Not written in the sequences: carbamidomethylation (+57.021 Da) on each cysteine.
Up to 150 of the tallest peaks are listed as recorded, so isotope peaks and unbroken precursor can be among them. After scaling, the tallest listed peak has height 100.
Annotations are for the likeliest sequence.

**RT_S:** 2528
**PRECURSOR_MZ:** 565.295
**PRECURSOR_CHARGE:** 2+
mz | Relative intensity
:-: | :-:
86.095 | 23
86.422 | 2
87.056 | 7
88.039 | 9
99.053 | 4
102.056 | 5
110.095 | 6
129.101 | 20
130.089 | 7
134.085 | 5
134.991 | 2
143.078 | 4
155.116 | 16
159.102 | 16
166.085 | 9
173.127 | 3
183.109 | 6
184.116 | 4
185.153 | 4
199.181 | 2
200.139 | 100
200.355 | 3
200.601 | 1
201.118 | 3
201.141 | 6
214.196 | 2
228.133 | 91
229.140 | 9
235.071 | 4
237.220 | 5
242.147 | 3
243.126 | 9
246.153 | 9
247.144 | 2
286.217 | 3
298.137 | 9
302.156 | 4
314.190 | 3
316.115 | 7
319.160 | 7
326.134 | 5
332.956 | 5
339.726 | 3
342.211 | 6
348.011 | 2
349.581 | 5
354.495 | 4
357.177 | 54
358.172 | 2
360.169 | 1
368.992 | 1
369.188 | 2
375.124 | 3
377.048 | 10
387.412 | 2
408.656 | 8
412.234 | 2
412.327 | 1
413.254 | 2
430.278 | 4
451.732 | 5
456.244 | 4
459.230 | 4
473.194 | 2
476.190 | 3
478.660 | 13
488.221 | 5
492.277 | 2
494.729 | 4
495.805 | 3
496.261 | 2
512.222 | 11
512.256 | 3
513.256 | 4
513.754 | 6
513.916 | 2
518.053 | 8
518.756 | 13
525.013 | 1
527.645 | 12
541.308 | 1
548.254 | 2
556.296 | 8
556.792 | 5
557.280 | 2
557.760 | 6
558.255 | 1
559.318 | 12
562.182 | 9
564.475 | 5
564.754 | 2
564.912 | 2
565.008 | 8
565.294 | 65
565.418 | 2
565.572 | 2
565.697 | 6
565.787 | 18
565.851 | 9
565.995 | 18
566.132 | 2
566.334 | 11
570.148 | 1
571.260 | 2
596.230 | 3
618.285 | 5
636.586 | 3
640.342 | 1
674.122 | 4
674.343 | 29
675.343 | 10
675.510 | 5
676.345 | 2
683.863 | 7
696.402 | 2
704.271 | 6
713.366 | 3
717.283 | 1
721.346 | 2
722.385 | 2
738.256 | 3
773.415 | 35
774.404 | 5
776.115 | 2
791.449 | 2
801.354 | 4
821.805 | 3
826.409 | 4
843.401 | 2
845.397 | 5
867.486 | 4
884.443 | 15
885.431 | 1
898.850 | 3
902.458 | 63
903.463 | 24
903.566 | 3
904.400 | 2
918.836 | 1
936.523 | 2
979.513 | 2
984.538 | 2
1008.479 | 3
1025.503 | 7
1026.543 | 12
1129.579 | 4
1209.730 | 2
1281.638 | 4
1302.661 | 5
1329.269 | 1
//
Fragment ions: 246.153: y2 +AR, 430.278: y4 +AL, 559.318: y5 +E, 674.343: y6 +D, 773.415: y7 +V, 902.458: y8 +E, 451.732: y8 2+, 228.133: b2 +NI, 357.177: b3 +E, 456.244: b4 +V, 884.443: b8, 342.211: y3-NH3, 413.254: y4-NH3, 541.308: y5-H2O, 885.431: y8-NH3, 87.056: a1, 200.139: a2, 556.296: parent-H2O 2+, 565.294: parent 2+, 1129.579: parent, 316.115: internal DEA, 86.095: imm(L/I), 88.039: imm(D), 102.056: imm(E), 675.343: y6 isotope, 676.345: y6 2nd isotope, 903.463: y8 isotope
Peptide call: NIEVDEALAR
Probability: 0.98
Other possibilities: none
PTMs: none | Molecular formula: C47H80N14O18 | Intensity explained: 51% | Cleavages seen: 6 of 9 | Source protein: Bifunctional purine biosynthesis protein PurH (L484_015524, W9RJE8) | Precursor neutral mass: 1128.575 Da | Peptide ends: one end was not made by the enzyme | Residues whose order the peaks leave open: N1-I2, A7-L8, A9-R10

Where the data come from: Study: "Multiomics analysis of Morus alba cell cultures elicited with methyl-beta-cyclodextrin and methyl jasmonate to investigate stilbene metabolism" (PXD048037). Organism of origin: Morus alba. Sample conditions: material: suspension culture cells; extract: total protein, phenol extraction, tryptic digest; treatment: control (unelicited); time: 72 h. Cleavage enzyme: trypsin. Fragmentation by CID; spectra measured on 6550 iFunnel Q-TOF LC/MS.